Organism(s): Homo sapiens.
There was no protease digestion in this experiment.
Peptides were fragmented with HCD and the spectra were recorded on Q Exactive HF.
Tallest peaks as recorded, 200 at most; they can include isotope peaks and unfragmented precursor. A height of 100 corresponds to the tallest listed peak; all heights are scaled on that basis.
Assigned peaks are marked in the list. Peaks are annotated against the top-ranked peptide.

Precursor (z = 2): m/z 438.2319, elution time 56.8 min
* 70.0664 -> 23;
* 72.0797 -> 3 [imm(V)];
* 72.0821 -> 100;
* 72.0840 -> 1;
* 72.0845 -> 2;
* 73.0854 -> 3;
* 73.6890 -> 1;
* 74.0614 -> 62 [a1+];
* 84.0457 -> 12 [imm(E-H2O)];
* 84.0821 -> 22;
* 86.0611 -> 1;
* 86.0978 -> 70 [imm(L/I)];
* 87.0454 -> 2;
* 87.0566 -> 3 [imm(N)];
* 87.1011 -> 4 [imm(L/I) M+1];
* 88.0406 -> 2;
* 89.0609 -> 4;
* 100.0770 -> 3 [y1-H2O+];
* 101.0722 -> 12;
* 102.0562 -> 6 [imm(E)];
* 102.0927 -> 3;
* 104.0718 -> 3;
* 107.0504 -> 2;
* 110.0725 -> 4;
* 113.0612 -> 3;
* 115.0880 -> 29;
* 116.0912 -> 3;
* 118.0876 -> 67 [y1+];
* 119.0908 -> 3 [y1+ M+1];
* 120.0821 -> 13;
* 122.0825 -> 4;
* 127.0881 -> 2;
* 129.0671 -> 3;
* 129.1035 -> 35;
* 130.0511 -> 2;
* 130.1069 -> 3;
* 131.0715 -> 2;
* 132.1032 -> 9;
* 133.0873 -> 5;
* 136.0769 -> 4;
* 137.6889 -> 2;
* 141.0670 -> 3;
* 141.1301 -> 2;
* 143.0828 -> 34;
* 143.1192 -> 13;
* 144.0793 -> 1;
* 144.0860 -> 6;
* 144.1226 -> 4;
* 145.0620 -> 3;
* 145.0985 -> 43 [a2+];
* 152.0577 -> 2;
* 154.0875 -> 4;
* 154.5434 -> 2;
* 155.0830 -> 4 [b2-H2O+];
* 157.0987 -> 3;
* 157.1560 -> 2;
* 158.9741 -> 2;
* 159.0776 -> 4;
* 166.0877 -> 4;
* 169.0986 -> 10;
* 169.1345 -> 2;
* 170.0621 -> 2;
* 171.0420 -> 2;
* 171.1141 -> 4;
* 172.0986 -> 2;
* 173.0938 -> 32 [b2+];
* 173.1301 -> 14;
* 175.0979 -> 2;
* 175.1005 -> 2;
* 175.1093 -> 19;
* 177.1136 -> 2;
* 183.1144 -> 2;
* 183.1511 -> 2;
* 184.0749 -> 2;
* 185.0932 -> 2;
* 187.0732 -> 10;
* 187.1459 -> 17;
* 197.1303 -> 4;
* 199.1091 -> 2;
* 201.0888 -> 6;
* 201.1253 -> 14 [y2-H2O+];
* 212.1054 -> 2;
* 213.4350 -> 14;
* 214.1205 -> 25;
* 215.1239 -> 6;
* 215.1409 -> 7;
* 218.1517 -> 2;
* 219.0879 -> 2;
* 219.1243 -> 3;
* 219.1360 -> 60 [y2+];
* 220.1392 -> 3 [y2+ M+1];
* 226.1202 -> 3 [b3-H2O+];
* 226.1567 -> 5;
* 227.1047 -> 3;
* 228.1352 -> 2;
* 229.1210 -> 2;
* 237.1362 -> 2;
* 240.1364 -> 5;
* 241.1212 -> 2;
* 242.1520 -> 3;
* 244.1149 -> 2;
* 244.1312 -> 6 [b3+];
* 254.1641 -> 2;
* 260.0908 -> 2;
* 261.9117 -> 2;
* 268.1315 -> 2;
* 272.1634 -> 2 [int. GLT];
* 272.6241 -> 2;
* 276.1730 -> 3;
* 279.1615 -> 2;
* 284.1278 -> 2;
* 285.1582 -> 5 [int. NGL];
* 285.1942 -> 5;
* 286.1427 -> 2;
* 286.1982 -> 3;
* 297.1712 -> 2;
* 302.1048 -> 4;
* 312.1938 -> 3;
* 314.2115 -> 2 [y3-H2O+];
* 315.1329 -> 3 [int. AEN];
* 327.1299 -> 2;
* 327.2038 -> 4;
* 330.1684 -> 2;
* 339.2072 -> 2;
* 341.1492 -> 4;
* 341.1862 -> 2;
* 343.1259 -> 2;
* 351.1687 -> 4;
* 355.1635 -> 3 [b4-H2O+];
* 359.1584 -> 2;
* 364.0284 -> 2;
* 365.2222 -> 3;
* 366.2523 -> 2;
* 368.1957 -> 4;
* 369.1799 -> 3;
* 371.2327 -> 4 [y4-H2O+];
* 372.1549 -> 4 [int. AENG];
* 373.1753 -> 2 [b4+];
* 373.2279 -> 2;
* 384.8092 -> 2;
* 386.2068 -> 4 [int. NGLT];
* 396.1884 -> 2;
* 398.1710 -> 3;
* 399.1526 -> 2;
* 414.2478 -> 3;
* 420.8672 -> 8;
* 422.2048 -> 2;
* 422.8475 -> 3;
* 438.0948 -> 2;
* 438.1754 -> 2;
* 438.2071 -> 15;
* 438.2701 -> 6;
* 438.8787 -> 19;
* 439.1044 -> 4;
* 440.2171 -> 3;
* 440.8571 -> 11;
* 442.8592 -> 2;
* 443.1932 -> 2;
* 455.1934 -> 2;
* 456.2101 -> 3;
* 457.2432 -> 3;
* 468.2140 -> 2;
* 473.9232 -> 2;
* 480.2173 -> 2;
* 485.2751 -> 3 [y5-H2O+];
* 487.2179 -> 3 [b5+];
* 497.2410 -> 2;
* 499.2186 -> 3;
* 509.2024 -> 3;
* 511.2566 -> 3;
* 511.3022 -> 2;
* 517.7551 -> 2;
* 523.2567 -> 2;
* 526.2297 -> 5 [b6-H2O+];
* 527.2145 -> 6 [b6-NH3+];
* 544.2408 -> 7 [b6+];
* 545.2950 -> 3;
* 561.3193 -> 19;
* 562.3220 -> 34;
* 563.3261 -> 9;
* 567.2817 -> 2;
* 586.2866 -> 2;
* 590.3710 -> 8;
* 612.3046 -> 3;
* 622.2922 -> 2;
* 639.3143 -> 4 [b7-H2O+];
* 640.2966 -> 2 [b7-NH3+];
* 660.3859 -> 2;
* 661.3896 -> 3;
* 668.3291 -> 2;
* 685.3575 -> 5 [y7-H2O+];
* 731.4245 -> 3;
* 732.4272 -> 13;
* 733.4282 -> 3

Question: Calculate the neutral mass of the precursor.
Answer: By the relation M = (m/z − 1.00728) × 2, M is 874.449 Da.

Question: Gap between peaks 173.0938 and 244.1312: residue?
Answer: Measured gap 71.0374 versus residue mass 71.0371: a match to alanine (A).

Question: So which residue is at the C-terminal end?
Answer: Valine, written V.

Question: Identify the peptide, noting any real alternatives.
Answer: TAAENGLTV (confidence 0.99)